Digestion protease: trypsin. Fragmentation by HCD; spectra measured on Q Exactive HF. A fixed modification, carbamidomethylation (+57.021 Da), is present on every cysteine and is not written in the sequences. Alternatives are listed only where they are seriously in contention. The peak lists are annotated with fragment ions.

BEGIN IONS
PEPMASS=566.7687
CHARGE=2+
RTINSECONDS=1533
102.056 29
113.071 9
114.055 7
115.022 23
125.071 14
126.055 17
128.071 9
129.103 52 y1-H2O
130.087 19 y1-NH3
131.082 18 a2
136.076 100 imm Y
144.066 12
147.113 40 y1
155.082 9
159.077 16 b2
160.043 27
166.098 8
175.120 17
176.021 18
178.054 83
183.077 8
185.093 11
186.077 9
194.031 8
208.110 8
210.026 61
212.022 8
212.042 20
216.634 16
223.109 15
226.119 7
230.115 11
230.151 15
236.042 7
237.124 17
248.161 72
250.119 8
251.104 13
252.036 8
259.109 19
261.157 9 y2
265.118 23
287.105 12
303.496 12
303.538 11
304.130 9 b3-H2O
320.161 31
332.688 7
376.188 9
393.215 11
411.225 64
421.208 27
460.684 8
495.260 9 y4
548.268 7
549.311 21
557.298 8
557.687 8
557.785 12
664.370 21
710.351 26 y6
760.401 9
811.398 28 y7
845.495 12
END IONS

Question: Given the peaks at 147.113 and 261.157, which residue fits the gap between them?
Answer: Observed 114.044, residue mass 114.043, matched to asparagine (N).

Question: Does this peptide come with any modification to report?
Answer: Nope.

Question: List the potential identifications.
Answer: GTYTSQAYNK, confident, 99%

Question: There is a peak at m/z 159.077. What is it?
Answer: m/z 159.077: b2, the first 2 residues (GT), charge 1+.